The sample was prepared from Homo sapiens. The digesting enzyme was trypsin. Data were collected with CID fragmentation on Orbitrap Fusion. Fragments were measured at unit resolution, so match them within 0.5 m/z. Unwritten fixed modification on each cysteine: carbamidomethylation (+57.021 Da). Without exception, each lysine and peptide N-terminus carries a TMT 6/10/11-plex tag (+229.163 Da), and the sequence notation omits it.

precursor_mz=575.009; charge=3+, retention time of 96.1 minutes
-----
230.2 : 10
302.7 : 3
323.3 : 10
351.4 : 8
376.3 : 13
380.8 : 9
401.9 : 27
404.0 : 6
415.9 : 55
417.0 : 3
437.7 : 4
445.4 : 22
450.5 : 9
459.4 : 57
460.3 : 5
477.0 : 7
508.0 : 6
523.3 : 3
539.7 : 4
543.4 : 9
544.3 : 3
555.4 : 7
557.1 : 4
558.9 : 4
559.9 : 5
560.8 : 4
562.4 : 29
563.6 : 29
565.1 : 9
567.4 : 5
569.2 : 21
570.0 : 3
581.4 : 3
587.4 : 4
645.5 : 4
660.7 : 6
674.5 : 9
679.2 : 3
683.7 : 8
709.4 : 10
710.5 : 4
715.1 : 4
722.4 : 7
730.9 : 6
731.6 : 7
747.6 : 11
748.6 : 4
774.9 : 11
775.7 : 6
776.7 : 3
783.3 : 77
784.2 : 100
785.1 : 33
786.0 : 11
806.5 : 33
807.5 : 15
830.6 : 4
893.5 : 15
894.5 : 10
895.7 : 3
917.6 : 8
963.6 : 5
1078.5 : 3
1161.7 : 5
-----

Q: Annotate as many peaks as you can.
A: 351.4 [b2++] | 376.3 [y1] | 404.0 [y4++] | 415.9 [b3++] | 450.5 [b4-H2O++] | 459.4 [b4++] | 508.0 [b5++] | 562.4 [y2] | 581.4 [b6++] | 587.4 [b1] | 674.5 [b7++] | 709.4 [y3] | 710.5 [y3 13C] | 806.5 [y4] | 807.5 [y4 13C] | 830.6 [b3] | 893.5 [y5] | 894.5 [y5 13C] | 917.6 [b4] | 1161.7 [b6]

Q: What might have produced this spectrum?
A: KNESPFWK (99%)

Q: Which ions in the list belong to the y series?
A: y1, y2, y3, y4 and y5.

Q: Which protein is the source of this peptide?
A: Proliferation marker protein Ki-67 (MKI67, P46013), residues 232 to 239.

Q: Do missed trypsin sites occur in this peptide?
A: 1 in total, after K1.

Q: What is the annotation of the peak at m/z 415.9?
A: You are looking at b3++ at m/z 415.9, which corresponds to the first 3 residues (KNE), charge 2+.